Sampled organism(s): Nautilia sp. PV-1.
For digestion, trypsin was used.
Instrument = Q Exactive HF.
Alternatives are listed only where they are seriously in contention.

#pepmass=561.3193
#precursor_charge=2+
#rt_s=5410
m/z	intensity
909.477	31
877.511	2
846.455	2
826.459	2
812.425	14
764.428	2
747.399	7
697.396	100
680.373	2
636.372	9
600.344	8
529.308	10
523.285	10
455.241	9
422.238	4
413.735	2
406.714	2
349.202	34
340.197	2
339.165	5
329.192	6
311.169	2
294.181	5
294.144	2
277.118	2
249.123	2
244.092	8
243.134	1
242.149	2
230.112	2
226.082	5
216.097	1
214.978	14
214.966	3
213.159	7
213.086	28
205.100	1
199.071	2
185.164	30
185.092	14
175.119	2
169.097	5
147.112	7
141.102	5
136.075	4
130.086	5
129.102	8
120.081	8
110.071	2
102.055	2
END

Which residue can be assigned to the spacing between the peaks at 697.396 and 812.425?
The difference is 115.029, which corresponds to aspartate (D), residue mass 115.027.

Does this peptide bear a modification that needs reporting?
Negative.

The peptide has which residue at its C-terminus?
R (arginine).

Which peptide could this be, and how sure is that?
#1 VLPDPASLGPR | 0.99

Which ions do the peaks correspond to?
141.102 -> internal PA-CO, 169.097 -> internal PA, 175.119 -> y1+, 185.092 -> internal PD-CO, 185.164 -> a2+, 213.086 -> internal PD, 213.159 -> b2+, 329.192 -> y3+, 340.197 -> y7-H2O++, 349.202 -> y7++, 406.714 -> y8++, 455.241 -> y9++, 523.285 -> internal PASLGP, 529.308 -> y5+, 600.344 -> y6+, 697.396 -> y7+, 812.425 -> y8+, 909.477 -> y9+